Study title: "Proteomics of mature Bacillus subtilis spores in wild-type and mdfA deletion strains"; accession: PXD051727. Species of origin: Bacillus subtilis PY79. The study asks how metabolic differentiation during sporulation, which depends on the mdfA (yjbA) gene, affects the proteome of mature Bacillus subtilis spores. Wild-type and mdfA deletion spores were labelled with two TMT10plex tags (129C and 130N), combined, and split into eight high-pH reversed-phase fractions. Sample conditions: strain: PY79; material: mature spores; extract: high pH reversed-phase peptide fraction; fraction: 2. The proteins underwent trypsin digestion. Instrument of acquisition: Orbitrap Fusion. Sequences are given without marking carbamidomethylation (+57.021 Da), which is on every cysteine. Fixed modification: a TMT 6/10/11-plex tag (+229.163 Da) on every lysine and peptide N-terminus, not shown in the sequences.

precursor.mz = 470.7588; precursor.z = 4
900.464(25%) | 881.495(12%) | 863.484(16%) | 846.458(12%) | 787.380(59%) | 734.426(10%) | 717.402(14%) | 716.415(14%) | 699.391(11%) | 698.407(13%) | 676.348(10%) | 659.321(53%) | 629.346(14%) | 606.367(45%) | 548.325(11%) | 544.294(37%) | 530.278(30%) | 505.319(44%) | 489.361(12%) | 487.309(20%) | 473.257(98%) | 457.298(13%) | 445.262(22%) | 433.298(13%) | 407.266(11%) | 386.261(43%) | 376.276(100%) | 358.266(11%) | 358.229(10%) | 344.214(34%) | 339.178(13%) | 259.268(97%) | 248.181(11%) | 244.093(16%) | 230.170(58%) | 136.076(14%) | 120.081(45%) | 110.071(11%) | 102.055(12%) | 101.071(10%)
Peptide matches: {"NEADQLVFQTEK": "99%"}
PTMs: only the fixed ones | Formula: C77[13C]8H136N18[15N]2O27 | Theoretical neutral mass: 1879.0093 Da | Error: -1.7 ppm | Protein: Chaperone protein DnaK (dnaK, P17820) | Protein positions: 507-518 | Measured neutral mass: 1879.006 Da | Order taken from the database: none
Labelled peaks:
m/z 101.071: immonium Q
m/z 102.055: immonium E
m/z 120.081: immonium F
m/z 230.170: intact tag
m/z 244.093: internal DQ
m/z 344.214: b1
m/z 358.266: y1-H2O
m/z 376.276: y1
m/z 445.262: a2
m/z 473.257: b2
m/z 487.309: y2-H2O
m/z 505.319: y2
m/z 544.294: b3
m/z 606.367: y3
m/z 659.321: b4
m/z 716.415: y4-H2O
m/z 717.402: y4-NH3
m/z 734.426: y4
m/z 787.380: b5
m/z 863.484: y5-H2O
m/z 881.495: y5
m/z 900.464: b6